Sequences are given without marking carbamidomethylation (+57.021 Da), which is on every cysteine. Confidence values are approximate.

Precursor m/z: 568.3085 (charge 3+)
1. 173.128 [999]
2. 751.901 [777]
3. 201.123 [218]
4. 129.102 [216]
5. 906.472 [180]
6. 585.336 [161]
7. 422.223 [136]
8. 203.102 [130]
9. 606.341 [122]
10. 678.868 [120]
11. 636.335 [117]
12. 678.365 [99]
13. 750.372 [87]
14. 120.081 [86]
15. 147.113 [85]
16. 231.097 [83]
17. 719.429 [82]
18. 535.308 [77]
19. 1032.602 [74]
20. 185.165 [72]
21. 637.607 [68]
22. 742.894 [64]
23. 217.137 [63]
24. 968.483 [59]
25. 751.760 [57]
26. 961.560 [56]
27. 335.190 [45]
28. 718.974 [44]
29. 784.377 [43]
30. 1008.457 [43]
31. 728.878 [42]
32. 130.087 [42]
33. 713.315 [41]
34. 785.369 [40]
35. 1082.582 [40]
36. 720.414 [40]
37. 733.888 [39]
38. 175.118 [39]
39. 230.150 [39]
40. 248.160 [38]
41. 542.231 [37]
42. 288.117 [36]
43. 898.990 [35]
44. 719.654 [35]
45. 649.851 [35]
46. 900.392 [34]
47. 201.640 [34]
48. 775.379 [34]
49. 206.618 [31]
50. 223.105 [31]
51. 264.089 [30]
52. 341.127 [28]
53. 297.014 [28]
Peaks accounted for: y1 +K 147.113, y2 +T 248.160, y3 +S 335.190, y4 +S 422.223, y5 +I 535.308, y6 +A 606.341, y7 +L 719.429, y9 +NK 961.560, y10 +A 1032.602, y11²⁺ +H 585.336, y12²⁺ +E 649.851, y13²⁺ +G 678.365, y14²⁺ +F 751.901, b2 +TV 201.123, y1-H2O 129.102, y1-NH3 130.087, y2-H2O 230.150, y4-NH3²⁺ 203.102, y14-H2O²⁺ 742.894, a2 173.128, Imm-F 120.081, y13²⁺ M+1 678.868
First choice: TVFGEHANKLAISSTK
Confidence in the match: 0.99
Modified residues: none
Molecular formula: C75H123N21O24
Share of listed intensity explained: 70%
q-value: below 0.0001
Organism: Bacillus atrophaeus
Neutral mass: 1701.904 Da
Stretches of unproven order: T1-V2, N8-K9

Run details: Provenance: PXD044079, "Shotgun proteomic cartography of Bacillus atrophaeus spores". Biological source: Bacillus atrophaeus ATCC 9372. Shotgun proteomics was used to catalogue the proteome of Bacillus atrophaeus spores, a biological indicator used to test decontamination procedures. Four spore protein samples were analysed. Sample conditions: strain: ATCC 9372; material: spores; extract: SDS-PAGE single band, trypsin digest. The peptides result from digestion with trypsin. The instrument used was Q Exactive HF.